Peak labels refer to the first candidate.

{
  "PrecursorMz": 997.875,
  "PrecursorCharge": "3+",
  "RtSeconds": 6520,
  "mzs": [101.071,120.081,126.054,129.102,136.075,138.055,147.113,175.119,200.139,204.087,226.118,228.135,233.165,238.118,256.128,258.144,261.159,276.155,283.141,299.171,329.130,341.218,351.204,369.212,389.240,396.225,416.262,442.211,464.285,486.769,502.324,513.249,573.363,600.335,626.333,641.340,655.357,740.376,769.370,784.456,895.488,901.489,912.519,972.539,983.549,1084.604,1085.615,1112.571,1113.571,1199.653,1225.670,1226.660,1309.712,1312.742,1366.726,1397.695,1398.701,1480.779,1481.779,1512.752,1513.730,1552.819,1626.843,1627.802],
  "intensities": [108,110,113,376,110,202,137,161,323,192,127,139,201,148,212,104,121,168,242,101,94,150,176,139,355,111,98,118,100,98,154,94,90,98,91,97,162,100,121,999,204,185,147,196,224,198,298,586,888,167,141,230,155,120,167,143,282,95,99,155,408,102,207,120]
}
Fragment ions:
- y7, 784.456
- y1-H2O, 129.102
- y3, 389.240
- AK internal, 200.139
- b10, 1085.615
- GPQ internal, 283.141
- y9, 983.549
- y8-NH3, 895.488
- a2, 233.165
- y10, 1084.604
- b9, 972.539
- b8, 901.489
- y2, 276.155
- y13, 1366.726
- b11, 1199.653
- y12²⁺, 655.357
- y12, 1309.712
- y4, 502.324
- LNI internal, 341.218
- y8, 912.519
- LN internal, 228.135
- y1, 147.113
- PQ internal, 226.118
- b2, 261.159
- b12, 1312.742
- PC(cam)AI internal, 442.211
- PNAI internal, 396.225
- immonium F, 120.081
- immonium Q, 101.071
- y2-H2O, 258.144
- ALN internal, 299.171
- y14 M+1, 1481.779
- b11²⁺, 600.335
- b9²⁺, 486.769
- y14, 1480.779
- PC(cam)A internal, 329.130
- PC(cam)AIA internal, 513.249
- PC(cam)AIAL internal, 626.333
- y5, 573.363
Proposed peptide: FIAKPC(cam)AIALNIQANGPQTAQPNAILEK (very high, 99%)
Chemical formula: C133H219N37O39S | Cleavages seen: 18 of 27 | Source protein: Ceramide synthase 6 (Cers6, Q8C172) | Taxon: Mus musculus | Residues whose order the peaks leave open: F1-I2, A3-I8, Q13-A14, P17-Q18, P22-N23
Probably co-isolated: GPTLLDGDLPEQENVLQR (2+), giving y1 175.119, b3 256.128, b4 369.212, y3 416.262, b8 769.370, y9 1112.571, y12 1397.695

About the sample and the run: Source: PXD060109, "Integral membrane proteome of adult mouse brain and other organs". The sample was obtained from Mus musculus. Sample conditions: genotype: wild type; material: intestine; extract: integral membrane fraction (carbonate-extracted); time: adult. The digesting enzyme was trypsin.